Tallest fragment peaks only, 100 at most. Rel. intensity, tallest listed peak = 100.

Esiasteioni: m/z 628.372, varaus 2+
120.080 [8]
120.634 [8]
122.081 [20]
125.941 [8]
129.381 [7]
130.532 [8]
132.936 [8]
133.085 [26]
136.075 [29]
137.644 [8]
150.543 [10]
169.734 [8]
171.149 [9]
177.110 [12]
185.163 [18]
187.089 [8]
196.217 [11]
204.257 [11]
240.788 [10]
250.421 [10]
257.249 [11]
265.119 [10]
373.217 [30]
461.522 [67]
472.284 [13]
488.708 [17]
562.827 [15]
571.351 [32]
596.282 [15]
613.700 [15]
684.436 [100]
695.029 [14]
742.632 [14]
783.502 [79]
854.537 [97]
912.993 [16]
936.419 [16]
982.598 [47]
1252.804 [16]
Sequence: SSVQAVIVVPTR
Assignment confidence: 0.99
Modified residues: none | Matched intensity: 46% | Backbone bonds with an ion: 7 of 11 | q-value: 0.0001 | Order not fixed by the main ion series: S1-V3, P10-R12
Fragment ions: 684.44 = y6+, 854.54 = y8+, 783.50 = y7+, 982.60 = y9+, 571.35 = y5+, 373.22 = y3+, 472.28 = y4+

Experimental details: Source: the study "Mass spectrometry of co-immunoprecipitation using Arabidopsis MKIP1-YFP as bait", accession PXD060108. In terms of species, the sample is from Arabidopsis thaliana. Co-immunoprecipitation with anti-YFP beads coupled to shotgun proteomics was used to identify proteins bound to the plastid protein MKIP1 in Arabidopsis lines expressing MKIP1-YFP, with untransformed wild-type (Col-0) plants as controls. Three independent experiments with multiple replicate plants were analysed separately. The proteins were cleaved with trypsin. The measurements were made on Q Exactive. Charge deconvolution was applied to those fragments whose charge was readable.